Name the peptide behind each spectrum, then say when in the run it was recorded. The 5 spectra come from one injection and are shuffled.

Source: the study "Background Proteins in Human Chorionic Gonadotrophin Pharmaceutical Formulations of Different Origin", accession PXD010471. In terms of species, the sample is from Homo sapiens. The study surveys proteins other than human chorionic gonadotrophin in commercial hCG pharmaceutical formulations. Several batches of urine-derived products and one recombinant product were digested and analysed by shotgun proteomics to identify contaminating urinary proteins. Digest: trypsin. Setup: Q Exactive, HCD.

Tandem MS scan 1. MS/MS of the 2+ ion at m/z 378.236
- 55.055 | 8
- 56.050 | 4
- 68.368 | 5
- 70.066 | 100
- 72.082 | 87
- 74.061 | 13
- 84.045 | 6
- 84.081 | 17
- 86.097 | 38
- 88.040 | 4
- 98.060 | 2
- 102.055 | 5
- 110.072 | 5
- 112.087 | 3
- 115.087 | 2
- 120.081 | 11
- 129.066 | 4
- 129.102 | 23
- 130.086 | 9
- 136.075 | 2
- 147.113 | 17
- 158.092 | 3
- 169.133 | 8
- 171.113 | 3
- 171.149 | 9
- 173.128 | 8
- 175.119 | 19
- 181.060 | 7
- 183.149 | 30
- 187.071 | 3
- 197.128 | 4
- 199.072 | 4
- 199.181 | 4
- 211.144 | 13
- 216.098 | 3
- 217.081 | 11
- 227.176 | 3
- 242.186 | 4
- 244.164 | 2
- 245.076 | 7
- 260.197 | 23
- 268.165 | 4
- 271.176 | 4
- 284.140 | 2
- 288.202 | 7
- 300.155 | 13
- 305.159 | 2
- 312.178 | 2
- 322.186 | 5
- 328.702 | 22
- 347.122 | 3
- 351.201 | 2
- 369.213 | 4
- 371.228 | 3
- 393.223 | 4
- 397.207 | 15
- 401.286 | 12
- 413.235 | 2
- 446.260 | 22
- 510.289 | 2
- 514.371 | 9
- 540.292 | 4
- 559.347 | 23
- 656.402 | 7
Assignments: 147.113 -> y1 +K, 260.197 -> y2 +L, 446.260 -> y4 +GE, 559.347 -> y5 +L, 656.402 -> y6 +P, 328.702 -> y6++, 197.128 -> b2 +VP, 129.102 -> y1-H2O, 130.086 -> y1-NH3, 242.186 -> y2-H2O, 371.228 -> y3-H2O, 169.133 -> a2, 171.113 -> int LG, 183.149 -> int PL-CO, 187.071 -> int GE, 211.144 -> int PL, 268.165 -> int PLG, 300.155 -> int LGE, 397.207 -> int PLGE, 510.289 -> int PLGEL, 70.066 -> imm P, 72.082 -> imm V, 84.045 -> imm E-H2O, 84.081 -> imm K-NH3, 86.097 -> imm L/I, 102.055 -> imm E
Ranking:
- VPLGELK, probability 98%
Eluted at 15.4 min

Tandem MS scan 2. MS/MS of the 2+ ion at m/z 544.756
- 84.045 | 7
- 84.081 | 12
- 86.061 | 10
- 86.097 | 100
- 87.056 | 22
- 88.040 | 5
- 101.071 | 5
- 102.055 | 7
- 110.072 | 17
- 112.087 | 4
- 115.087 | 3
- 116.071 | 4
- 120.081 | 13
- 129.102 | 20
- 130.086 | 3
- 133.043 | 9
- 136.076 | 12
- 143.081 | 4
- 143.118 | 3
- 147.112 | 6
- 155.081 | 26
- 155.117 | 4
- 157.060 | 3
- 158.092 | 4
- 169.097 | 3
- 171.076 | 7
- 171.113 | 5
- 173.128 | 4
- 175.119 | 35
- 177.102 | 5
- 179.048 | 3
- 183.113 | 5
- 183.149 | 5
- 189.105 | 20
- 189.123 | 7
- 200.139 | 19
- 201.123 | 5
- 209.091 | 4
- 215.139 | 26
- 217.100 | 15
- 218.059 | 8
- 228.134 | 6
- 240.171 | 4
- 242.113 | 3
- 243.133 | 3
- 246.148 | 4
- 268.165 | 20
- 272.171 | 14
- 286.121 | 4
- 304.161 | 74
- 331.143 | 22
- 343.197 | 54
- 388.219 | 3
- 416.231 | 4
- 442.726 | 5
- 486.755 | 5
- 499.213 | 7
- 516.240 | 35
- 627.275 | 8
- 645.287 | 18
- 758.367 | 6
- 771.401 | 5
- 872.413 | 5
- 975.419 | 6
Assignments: 175.119 -> y1 +R, 304.161 -> y2 +E, 516.240 -> y4 +PD, 645.287 -> y5 +E, 758.367 -> y6 +I, 872.413 -> y7 +N, 975.419 -> y8 +C, 217.100 -> b2 +LC, 331.143 -> b3 +N, 158.092 -> y1-NH3, 499.213 -> y4-NH3, 627.275 -> y5-H2O, 189.105 -> a2, 200.139 -> int NI-CO, 215.139 -> int IE-CO, 218.059 -> int CN, 228.134 -> int NI, 243.133 -> int IE, 84.045 -> imm E-H2O, 86.097 -> imm L/I, 87.056 -> imm N, 88.040 -> imm D, 102.055 -> imm E, 112.087 -> imm R-NH3
Ranking:
- LCNIEPDER, probability 99%
Eluted at 12.7 min

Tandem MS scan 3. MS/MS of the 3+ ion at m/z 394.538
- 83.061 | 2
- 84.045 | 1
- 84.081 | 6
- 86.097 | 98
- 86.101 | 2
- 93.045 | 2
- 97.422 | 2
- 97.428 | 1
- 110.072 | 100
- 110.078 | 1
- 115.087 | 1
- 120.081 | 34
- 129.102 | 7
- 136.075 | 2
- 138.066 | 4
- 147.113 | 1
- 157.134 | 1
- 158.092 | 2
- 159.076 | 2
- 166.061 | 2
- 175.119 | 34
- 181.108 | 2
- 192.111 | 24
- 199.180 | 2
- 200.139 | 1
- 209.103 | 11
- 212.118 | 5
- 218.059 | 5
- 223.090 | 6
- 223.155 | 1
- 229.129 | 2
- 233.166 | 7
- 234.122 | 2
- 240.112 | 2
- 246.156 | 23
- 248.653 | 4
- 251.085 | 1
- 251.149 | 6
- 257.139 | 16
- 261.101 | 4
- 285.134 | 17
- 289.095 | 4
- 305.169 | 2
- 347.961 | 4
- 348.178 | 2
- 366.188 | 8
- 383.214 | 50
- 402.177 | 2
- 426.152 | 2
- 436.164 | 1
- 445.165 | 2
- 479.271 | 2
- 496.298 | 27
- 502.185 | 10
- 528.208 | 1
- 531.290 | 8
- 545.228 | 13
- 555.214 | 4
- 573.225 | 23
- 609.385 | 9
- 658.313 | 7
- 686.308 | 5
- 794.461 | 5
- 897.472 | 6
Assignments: 175.119 -> y1 +R, 246.156 -> y2 +A, 383.214 -> y3 +H, 192.111 -> y3++, 496.298 -> y4 +I, 248.653 -> y4++, 609.385 -> y5 +L, 794.461 -> y8 +GGA, 897.472 -> y9 +C, 285.134 -> b2 +HF, 445.165 -> b4 +CG, 502.185 -> b5 +G, 573.225 -> b6 +A, 686.308 -> b7 +L, 158.092 -> y1-NH3, 229.129 -> y2-NH3, 366.188 -> y3-NH3, 479.271 -> y4-NH3, 555.214 -> b6-H2O, 257.139 -> a2, 545.228 -> a6, 658.313 -> a7, 181.108 -> int HA-CO, 209.103 -> int HA, 218.059 -> int CGG, 223.090 -> int FC-CO, 223.155 -> int IH-CO, 251.085 -> int FC, 251.149 -> int IH, 289.095 -> int CGGA, 86.097 -> imm L/I, 110.072 -> imm H, 120.081 -> imm F
Ranking:
- HFCGGALIHAR, probability 99%
Eluted at 15.7 min

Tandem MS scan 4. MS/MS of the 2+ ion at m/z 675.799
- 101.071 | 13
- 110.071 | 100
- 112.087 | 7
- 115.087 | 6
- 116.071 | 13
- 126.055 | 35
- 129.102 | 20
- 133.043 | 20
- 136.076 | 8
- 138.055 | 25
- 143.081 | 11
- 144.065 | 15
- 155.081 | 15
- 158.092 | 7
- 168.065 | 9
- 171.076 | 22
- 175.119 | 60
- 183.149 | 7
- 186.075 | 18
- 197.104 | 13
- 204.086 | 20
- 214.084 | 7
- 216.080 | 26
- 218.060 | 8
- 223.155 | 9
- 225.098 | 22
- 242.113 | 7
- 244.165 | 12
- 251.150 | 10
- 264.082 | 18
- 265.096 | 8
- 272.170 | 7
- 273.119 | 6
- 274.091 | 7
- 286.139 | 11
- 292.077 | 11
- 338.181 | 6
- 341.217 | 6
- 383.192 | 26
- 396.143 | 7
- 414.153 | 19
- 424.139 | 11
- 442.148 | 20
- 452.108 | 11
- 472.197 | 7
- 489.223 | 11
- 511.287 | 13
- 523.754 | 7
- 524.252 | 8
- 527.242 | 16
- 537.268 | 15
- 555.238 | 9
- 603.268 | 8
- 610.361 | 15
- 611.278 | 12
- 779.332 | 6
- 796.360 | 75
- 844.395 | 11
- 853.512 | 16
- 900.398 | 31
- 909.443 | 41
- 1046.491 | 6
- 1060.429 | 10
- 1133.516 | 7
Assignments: 175.119 -> y1 +R, 524.252 -> y4 +YAD, 611.278 -> y5 +S, 796.360 -> y7 +GQ, 909.443 -> y8 +L, 1046.491 -> y9 +H, 523.754 -> y9++, 218.060 -> b2 +GC(cam), 442.148 -> b4 +SH, 555.238 -> b5 +L, 158.092 -> y1-NH3, 273.119 -> y2-NH3, 779.332 -> y7-NH3, 424.139 -> b4-H2O, 414.153 -> a4, 527.242 -> a5, 338.181 -> int SHL, 101.071 -> imm Q, 110.071 -> imm H, 112.087 -> imm R-NH3, 133.043 -> imm C(cam), 136.076 -> imm Y
Ranking:
- GC(cam)SHLGQSYADR, probability 99%
Eluted at 8.0 min

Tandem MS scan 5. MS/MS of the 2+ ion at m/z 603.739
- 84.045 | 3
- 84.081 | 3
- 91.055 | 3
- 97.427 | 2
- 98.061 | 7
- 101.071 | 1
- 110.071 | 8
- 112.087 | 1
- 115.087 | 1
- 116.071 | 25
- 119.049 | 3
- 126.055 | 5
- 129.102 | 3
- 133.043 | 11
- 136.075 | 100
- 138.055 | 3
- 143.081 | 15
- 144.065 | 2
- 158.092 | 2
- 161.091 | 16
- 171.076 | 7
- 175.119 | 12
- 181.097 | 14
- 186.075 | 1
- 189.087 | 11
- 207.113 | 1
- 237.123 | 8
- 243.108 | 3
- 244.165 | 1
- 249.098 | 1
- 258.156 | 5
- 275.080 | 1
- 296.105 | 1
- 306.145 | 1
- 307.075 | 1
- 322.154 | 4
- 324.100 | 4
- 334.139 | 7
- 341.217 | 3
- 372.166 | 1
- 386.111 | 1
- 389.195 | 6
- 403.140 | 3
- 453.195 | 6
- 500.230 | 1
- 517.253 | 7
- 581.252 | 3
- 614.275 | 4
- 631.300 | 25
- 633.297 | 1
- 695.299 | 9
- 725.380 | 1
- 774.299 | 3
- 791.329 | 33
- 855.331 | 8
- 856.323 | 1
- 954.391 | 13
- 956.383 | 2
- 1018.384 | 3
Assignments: 175.119 -> y1 +R, 322.154 -> y2 +M(ox), 453.195 -> y3 +M, 581.252 -> y4 +Q, 695.299 -> y5 +N, 855.331 -> y6 +C(cam), 1018.384 -> y7 +Y, 189.087 -> b2 +ST, 158.092 -> y1-NH3, 258.156 -> y2-CH4SO, 389.195 -> y3-CH4SO, 517.253 -> y4-CH4SO, 631.300 -> y5-CH4SO, 791.329 -> y6-CH4SO, 954.391 -> y7-CH4SO, 171.076 -> b2-H2O, 334.139 -> b3-H2O, 161.091 -> a2, 243.108 -> int NQ, 275.080 -> int C(cam)N, 296.105 -> int YC(cam)-CO, 324.100 -> int YC(cam), 403.140 -> int C(cam)NQ, 84.045 -> imm Q-NH3, 101.071 -> imm Q, 112.087 -> imm R-NH3, 133.043 -> imm C(cam), 136.075 -> imm Y
Ranking:
- STYC(cam)NQMM(ox)R, probability 90%
- STYC(cam)NQM(ox)MR, probability 5%
Eluted at 6.9 min